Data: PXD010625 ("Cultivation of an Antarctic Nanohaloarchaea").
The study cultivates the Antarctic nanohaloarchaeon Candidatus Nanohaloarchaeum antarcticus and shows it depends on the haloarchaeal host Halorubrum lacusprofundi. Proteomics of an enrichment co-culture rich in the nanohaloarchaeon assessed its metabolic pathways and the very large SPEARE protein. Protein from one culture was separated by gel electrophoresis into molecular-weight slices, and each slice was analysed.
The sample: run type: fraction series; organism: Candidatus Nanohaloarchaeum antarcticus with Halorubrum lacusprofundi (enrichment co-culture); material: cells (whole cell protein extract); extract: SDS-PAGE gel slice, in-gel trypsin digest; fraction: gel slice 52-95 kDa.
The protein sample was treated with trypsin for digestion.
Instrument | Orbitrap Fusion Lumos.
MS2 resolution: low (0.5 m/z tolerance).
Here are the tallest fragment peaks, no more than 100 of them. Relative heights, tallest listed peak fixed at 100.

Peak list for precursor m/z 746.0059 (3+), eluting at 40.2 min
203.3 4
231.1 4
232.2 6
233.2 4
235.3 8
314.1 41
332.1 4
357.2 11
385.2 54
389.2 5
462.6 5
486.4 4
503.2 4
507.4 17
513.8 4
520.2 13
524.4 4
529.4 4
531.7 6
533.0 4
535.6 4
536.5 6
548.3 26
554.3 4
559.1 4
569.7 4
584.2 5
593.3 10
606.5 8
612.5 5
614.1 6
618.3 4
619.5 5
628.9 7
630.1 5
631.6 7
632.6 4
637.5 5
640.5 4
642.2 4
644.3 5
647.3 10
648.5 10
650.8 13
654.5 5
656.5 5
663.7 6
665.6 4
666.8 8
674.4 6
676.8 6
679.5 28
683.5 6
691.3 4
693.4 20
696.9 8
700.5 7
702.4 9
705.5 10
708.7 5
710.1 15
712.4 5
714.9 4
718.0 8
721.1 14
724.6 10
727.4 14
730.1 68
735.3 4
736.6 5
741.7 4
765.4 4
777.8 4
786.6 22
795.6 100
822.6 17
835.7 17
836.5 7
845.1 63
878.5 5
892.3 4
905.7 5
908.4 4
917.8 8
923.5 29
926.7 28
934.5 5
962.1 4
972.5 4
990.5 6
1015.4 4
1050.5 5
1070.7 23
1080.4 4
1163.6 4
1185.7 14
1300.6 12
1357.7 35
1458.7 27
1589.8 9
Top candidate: [Gln->pyro-Glu]-QAMAYVMTGDDFTESVFKGR - 99%
Mods: cyclisation to pyroglutamate on the N-terminus; Intensity explained: 62%
Annotation: 795.6: y14++ | 730.1: y13++ | 845.1: y15++ | 385.2: b4 | 314.1: b3 | 1357.7: y12 | 923.5: y8 | 679.5: y12++ | 926.7: y16++ | 1458.7: y13 | 548.3: b5 | 1070.7: y9 | 693.4: y6 | 822.6: y7 | 507.4: y4 | 721.1: y13-H2O++ | 1185.7: y10 | 520.2: a5 | 650.8: y11++ | 1300.6: y11 | 357.2: a4 | 647.3: b6 | 593.3: y10++ | 1589.8: y14 | 606.5: y5 | 232.2: y2 | 908.4: a9 | 962.1: y17++